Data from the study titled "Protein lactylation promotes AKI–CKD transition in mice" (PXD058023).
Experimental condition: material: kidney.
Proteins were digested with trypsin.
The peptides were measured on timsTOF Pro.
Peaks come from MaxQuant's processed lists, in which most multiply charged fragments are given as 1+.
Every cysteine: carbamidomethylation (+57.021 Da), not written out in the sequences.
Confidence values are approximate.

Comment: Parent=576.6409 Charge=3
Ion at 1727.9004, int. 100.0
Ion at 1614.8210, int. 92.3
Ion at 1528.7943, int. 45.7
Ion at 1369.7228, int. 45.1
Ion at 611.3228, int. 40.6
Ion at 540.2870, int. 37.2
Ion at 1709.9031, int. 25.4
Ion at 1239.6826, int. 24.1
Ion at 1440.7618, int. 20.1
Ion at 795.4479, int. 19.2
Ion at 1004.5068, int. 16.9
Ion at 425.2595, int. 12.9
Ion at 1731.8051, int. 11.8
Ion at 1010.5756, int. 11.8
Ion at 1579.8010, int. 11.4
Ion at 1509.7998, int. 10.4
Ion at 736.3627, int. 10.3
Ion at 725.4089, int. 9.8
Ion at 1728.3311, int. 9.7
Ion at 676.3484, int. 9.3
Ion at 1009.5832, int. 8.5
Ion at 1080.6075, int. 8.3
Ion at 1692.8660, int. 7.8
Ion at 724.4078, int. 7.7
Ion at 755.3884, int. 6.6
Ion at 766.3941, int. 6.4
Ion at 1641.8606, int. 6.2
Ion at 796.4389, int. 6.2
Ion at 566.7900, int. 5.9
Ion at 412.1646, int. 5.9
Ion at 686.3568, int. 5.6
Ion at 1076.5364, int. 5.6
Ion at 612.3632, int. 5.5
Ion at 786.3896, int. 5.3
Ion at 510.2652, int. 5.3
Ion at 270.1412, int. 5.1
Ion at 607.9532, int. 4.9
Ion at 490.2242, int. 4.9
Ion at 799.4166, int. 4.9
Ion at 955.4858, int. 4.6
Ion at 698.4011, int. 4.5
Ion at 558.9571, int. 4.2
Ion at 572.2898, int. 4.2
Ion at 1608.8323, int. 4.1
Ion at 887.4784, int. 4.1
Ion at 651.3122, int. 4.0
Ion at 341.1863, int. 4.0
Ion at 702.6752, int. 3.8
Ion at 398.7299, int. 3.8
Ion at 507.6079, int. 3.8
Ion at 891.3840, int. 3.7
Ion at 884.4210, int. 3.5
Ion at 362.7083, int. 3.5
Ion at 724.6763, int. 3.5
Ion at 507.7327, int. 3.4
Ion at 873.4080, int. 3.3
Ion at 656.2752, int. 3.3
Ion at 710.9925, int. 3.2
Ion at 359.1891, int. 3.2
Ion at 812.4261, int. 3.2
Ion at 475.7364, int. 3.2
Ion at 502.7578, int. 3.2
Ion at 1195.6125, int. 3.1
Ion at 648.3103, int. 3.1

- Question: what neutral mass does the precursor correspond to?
  Applying (m/z − 1.00728) × 3 yields 1726.901 Da.

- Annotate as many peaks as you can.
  {"1727.9004": "prec", "1614.8210": "y15", "1369.7228": "y12", "611.3228": "y5", "540.2870": "y4", "1440.7618": "y13", "795.4479": "y7", "1004.5068": "b10", "425.2595": "y3", "1509.7998": "y14-H2O", "676.3484": "y12-H2O^2", "1009.5832": "y8", "1080.6075": "y9", "724.4078": "y6", "755.3884": "y14-H2O^2", "270.1412": "b3-H2O", "490.2242": "b5", "341.1863": "b4-H2O", "362.7083": "y6^2", "359.1891": "b4", "502.7578": "b10^2", "648.3103": "b7"}

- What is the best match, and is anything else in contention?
  #1 LSSAMSAAK[hydroxyisobutyryl]AIADHIR - 0.90